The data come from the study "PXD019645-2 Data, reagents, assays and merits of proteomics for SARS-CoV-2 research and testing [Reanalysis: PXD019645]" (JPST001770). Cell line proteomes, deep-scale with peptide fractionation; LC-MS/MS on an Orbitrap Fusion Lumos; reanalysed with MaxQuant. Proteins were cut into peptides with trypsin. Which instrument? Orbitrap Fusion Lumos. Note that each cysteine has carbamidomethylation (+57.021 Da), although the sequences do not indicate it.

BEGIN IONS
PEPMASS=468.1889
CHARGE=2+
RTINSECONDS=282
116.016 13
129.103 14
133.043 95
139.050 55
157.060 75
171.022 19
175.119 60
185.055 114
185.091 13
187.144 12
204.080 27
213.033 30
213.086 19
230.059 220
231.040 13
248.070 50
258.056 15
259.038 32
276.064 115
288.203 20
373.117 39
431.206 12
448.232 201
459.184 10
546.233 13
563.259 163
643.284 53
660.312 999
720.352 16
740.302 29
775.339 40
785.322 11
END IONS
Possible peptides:
1. CDPDCLR, 99%
Intensity explained: 74%; Cleavages seen: 6 of 6; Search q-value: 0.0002; Residues whose order the peaks leave open: none
Peak identities: {"y1 +R": 175.119, "y2 +L": 288.203, "y3 +C": 448.232, "y4 +D": 563.259, "y5 +P": 660.312, "y6 +D": 775.339, "b2 +CD": 276.064, "b3 +P": 373.117, "y3-NH3": 431.206, "y4-NH3": 546.233, "y5-NH3": 643.284, "b2-H2O": 258.056, "a1": 133.043, "a2": 248.070, "precursor-H2O++": 459.184, "internal DP-CO": 185.091, "internal DP": 213.086}